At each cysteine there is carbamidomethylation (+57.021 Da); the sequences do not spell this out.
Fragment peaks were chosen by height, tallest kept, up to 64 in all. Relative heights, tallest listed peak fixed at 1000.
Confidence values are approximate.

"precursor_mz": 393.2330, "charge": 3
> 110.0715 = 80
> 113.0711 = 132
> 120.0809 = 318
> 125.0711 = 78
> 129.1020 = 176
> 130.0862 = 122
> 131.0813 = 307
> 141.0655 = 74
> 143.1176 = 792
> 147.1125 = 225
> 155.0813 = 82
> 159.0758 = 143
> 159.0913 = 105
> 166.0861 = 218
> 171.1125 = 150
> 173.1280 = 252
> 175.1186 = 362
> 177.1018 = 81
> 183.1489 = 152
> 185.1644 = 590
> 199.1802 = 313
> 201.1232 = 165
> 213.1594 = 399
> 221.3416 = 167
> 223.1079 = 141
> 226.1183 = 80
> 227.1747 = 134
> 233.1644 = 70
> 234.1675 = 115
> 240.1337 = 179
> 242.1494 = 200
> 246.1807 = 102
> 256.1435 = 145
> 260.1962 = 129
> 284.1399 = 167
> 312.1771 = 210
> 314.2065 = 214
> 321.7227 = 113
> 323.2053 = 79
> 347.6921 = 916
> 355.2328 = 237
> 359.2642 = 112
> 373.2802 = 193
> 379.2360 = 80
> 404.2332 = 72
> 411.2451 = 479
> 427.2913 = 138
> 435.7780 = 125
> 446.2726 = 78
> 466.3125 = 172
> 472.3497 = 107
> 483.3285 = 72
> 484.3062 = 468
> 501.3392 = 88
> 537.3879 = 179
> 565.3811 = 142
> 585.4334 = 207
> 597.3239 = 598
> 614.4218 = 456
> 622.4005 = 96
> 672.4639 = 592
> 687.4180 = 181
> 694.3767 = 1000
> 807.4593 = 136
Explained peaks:
y1	175.12
y2	312.18
y3	411.25
y4	597.32
y5	694.38
y5(2+)	347.69
y6	807.46
y6(2+)	404.23
b2	159.08
b2-H2O	141.07
b3-H2O	240.13
a2	131.08
int(TVL)	314.21
int(TVLL)	427.29
immonium H	110.07
immonium W	159.09
Best match: GTVLLPWVHR, 99%
Theoretical neutral mass: 1176.6768 Da; Matched intensity: 35%; Bonds covered: 7 of 9; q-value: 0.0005; Precursor neutral mass: 1176.677 Da

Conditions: Experimental condition: organism: Homo sapiens; material: ancient dental calculus; protein fraction: insoluble (GuHCl). Digestion of the proteins employed trypsin.